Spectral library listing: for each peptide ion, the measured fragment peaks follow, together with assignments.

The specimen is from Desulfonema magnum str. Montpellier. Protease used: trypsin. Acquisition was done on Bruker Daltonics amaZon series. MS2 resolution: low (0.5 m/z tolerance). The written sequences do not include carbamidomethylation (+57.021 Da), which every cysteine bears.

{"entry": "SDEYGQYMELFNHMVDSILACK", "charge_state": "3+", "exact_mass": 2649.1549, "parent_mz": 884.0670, "mzs": [2485.8, 1975.8, 1971.0, 1807.6, 1742.4, 1632.5, 1422.0, 1401.8, 1252.6, 1225.2, 1173.2, 1160.4, 1160.2, 1137.0, 1121.4, 1120.0, 1081.0, 1080.5, 1079.4, 1078.6, 1074.0, 1064.7, 1052.4, 1050.3, 1021.0, 1007.4, 996.5, 994.8, 991.5, 980.4, 974.5, 972.9, 970.0, 959.8, 956.4, 951.5, 941.8, 923.3, 922.9, 914.5, 908.3, 878.5, 873.7, 853.2, 844.2, 838.3, 829.4, 812.9, 811.2, 806.4, 804.8, 774.6, 751.4, 718.3, 711.8, 700.1, 691.4, 680.3, 644.1, 629.4, 413.2, 365.2, 332.0, 201.9], "intensities": [10, 20, 100, 26, 24, 24, 18, 12, 11, 15, 8, 29, 32, 12, 10, 10, 10, 16, 14, 86, 11, 41, 12, 8, 19, 15, 10, 12, 12, 10, 9, 8, 9, 23, 8, 31, 8, 15, 13, 16, 12, 35, 68, 10, 13, 23, 12, 10, 17, 21, 15, 10, 8, 11, 9, 13, 10, 12, 13, 10, 13, 19, 13, 9], "ion": ["", "", "y16", "", "", "", "", "", "b21++", "", "", "", "y19++", "b19++", "", "", "", "b18++", "", "y18++", "", "", "", "y17++", "", "", "", "", "", "b16++", "b8", "", "", "", "b8-H2O", "", "", "b15++", "", "", "", "parent-H2O+++", "b14++", "", "", "", "", "", "", "y7", "", "y13++", "", "y12++", "", "", "y6", "b6", "y11++", "", "", "", "b3", ""]}
Estimated confidence: 99%

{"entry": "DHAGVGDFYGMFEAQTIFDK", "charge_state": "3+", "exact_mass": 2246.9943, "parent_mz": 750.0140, "mzs": [1987.0, 1692.2, 1480.3, 1433.8, 1297.6, 1281.0, 1099.0, 1049.8, 1037.2, 1035.4, 1020.8, 985.4, 974.2, 962.3, 934.2, 920.9, 920.4, 911.2, 875.0, 868.9, 864.2, 855.6, 854.9, 847.2, 842.4, 839.4, 823.7, 822.5, 813.8, 812.6, 806.4, 804.8, 799.8, 788.8, 780.2, 761.2, 744.4, 743.1, 738.3, 735.8, 733.4, 727.2, 713.6, 711.4, 704.7, 699.6, 681.0, 678.0, 649.8, 643.8, 640.2, 623.3, 615.1, 611.6, 594.2, 549.7, 538.2, 522.3, 473.2, 431.2, 409.2, 374.2, 273.4, 262.1], "intensities": [42, 12, 7, 13, 8, 4, 4, 11, 12, 4, 4, 8, 9, 4, 5, 35, 45, 45, 5, 8, 30, 17, 7, 11, 12, 9, 5, 4, 30, 9, 7, 11, 4, 4, 10, 5, 100, 7, 14, 7, 12, 4, 18, 14, 19, 5, 4, 6, 12, 6, 4, 24, 10, 5, 5, 16, 8, 9, 4, 4, 51, 6, 8, 4], "ion": ["b18", "", "", "", "b12", "", "", "", "", "", "", "", "", "b9", "", "", "b17++", "b17-H2O++", "", "", "b16++", "", "b16-H2O++", "", "", "", "", "y7", "b15++", "", "", "b15-NH3++ or b15-H2O++", "", "", "", "", "parent-H2O+++", "", "", "", "y6-H2O", "", "b13++", "", "b13-H2O++", "", "", "", "b12++", "y11++", "b12-H2O++", "y5", "y10++", "", "", "y9++", "", "y4", "", "", "y3", "", "", "y2"]}
Estimated confidence: 99%

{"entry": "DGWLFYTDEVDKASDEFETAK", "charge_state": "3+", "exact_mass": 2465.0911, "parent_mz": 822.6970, "mzs": [2452.5, 2248.7, 2148.0, 2018.8, 1921.1, 1847.9, 1756.2, 1627.9, 1540.7, 1512.4, 1342.8, 1173.8, 1160.7, 1152.1, 1151.4, 1133.6, 1075.6, 1055.1, 1054.6, 1045.9, 998.5, 989.5, 988.9, 963.0, 937.3, 936.9, 928.7, 925.4, 917.6, 916.0, 871.9, 862.8, 859.0, 852.7, 851.3, 842.8, 839.5, 816.9, 810.6, 805.2, 792.4, 782.5, 765.2, 762.3, 761.9, 758.7, 748.4, 739.8, 735.6, 735.1, 733.4, 724.5, 715.6, 670.2, 619.3, 595.3, 591.3, 563.3, 472.2, 448.4, 359.1, 341.2, 319.2, 244.0], "intensities": [5, 13, 6, 17, 12, 100, 4, 36, 52, 8, 7, 5, 5, 5, 10, 6, 6, 54, 43, 5, 53, 6, 5, 5, 8, 9, 4, 67, 10, 11, 10, 7, 4, 11, 7, 11, 8, 61, 21, 15, 19, 14, 11, 4, 5, 7, 5, 9, 8, 5, 6, 11, 6, 8, 19, 18, 7, 10, 12, 12, 14, 5, 5, 7], "ion": ["", "b19", "b18", "b17", "", "y16", "", "b14", "b13", "", "", "", "b20++", "", "b20-H2O++", "", "", "", "y18++", "", "b8", "", "y17-H2O++", "", "", "b16++", "", "", "", "", "b15++", "b15-H2O++", "", "", "", "y15++", "y7", "parent-H2O+++", "", "", "y14++", "b6", "", "", "b13-H2O++", "", "", "", "b12++", "y13++", "", "y6", "", "y12++", "b5", "y5", "a5", "y10++", "b4", "y4", "b3", "b3-H2O", "y3", ""]}
Estimated confidence: 99%